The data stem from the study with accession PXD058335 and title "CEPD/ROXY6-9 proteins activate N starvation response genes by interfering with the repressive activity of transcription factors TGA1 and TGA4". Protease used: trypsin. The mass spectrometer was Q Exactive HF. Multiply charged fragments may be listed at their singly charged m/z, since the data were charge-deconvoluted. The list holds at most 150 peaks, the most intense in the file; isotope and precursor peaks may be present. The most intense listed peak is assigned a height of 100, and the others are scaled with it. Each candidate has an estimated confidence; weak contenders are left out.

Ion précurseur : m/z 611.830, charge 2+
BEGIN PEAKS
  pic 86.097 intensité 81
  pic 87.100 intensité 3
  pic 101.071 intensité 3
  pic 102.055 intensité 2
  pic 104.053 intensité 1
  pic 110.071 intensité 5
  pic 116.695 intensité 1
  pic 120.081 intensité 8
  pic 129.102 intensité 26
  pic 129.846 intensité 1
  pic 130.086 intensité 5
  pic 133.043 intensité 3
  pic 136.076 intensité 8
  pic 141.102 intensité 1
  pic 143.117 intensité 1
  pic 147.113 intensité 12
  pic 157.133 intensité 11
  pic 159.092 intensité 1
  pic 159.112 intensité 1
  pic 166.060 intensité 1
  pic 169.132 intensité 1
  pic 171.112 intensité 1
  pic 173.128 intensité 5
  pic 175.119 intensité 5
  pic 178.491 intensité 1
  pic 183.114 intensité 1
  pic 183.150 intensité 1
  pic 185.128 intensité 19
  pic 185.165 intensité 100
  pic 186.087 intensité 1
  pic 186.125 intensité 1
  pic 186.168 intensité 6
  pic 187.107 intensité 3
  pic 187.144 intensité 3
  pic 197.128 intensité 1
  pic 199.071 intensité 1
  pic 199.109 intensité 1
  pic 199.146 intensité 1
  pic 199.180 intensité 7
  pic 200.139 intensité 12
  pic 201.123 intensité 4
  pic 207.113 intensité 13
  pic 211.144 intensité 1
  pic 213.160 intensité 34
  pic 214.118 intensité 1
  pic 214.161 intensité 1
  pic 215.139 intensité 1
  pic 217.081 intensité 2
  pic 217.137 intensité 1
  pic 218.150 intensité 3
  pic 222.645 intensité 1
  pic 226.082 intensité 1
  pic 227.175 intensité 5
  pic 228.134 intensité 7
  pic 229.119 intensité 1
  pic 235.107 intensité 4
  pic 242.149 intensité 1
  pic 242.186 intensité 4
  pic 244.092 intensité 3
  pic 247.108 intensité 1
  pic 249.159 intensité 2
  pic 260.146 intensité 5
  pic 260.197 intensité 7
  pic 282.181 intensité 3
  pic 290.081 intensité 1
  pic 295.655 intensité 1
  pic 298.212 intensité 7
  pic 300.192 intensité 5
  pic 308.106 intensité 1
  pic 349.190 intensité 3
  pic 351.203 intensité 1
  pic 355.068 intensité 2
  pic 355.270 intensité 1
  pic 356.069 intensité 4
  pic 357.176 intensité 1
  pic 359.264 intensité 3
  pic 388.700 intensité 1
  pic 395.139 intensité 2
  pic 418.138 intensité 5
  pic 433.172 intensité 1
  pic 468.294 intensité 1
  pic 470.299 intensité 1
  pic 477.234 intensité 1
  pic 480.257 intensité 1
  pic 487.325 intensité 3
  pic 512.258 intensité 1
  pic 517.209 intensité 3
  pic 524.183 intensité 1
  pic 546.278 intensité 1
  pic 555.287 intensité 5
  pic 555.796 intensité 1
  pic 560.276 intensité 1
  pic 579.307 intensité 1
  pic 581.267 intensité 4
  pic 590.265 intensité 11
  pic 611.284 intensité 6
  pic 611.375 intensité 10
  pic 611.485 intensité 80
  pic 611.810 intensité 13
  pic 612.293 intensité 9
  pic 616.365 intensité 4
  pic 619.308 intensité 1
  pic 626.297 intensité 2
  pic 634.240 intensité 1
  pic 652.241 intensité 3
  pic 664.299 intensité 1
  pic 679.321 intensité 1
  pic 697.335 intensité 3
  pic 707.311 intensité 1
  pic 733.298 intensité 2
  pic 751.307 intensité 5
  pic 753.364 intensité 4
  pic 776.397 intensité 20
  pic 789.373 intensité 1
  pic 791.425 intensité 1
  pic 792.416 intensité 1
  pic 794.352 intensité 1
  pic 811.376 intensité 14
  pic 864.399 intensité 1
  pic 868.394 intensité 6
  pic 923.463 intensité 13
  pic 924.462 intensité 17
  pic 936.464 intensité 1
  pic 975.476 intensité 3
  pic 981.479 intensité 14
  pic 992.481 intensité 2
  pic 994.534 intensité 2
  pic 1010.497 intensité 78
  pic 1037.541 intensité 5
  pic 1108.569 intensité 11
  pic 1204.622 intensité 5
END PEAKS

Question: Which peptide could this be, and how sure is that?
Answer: LVSFC(cam)EQVLK (99%)

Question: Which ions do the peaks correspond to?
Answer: 147.113 = y1 +K; 260.197 = y2 +L; 359.264 = y3 +V; 487.325 = y4 +Q; 616.365 = y5 +E; 776.397 = y6 +C(cam); 388.700 = y6 2+; 923.463 = y7 +F; 1010.497 = y8 +S; 555.287 = y9 2+ +V; 213.160 = b2 +LV; 300.192 = b3 +S; 864.399 = b7; 129.102 = y1-H2O; 130.086 = y1-NH3; 242.186 = y2-H2O; 470.299 = y4-NH3; 992.481 = y8-H2O; 546.278 = y9-H2O 2+; 282.181 = b3-H2O; 185.165 = a2; 159.112 = int. VS-CO; 187.107 = int. VS; 200.139 = int. QV-CO; 207.113 = int. SF-CO; 228.134 = int. QV; 235.107 = int. SF; 290.081 = int. C(cam)E; 308.106 = int. FC(cam); 357.176 = int. EQV; 395.139 = int. SFC(cam); 418.138 = int. C(cam)EQ; 517.209 = int. C(cam)EQV; 524.183 = int. SFC(cam)E; 86.097 = immonium L/I; 101.071 = immonium Q; 102.055 = immonium E; 120.081 = immonium F; 133.043 = immonium C(cam); 87.100 = immonium L/I isotope; 186.168 = a2 isotope; 214.161 = b2 isotope